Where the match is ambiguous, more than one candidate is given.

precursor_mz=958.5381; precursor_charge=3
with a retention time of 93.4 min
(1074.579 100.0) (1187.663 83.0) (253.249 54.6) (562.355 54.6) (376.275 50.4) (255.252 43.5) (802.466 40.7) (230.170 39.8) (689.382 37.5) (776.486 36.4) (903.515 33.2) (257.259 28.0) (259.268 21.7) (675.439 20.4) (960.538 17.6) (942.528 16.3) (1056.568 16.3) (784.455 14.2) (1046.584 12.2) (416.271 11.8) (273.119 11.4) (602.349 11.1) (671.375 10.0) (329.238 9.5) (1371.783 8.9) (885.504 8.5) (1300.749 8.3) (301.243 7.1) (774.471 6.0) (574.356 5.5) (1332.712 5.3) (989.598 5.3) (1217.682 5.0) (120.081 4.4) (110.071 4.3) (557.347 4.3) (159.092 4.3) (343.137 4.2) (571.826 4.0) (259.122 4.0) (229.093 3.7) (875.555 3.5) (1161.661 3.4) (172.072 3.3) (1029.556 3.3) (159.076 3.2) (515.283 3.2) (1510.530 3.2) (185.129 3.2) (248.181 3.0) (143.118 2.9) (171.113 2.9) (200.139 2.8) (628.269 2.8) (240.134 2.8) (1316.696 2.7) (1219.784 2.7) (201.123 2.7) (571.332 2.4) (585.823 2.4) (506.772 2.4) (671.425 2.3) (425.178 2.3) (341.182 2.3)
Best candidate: [TMT6plex]-VSWSLTGNILAVADGGNNVTLWK[TMT6plex] (confidence 0.99)
Precursor error: +2.5 ppm
Protein: Protein transport protein S13 B (KIW84_020346, A0A9D5B7R5)
Location: 264-286
Precursor neutral mass: 2872.592 Da
Order taken from the database: V12-A13, G15-N17
Peak labels:
143.118,int(AV-CO)
159.076,int(TG)
159.092,W immonium
171.113,int(AV)
172.072,int(GN)
185.129,int(LA)
201.123,int(SL)
229.093,int(NN)
230.170,tag ion
273.119,int(TGN)
301.243,a1
329.238,b1
343.137,int(GGNN)
376.275,y1
416.271,b2
562.355,y2
571.826,y8-H2O²⁺
574.356,a3
602.349,b3
671.375,b4-H2O
675.439,y3
689.382,b4
774.471,a5
776.486,y4
784.455,b5-H2O
802.466,b5
875.555,y5
885.504,b6-H2O
903.515,b6
942.528,b7-H2O
960.538,b7
989.598,y6
1046.584,a8
1056.568,b8-H2O
1074.579,b8
1187.663,b9
1217.682,y9
1300.749,b10
1332.712,y10
1371.783,b11

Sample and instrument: Taxon: Lathyrus oleraceus subsp. oleraceus. Digested with trypsin. Which instrument? Q Exactive.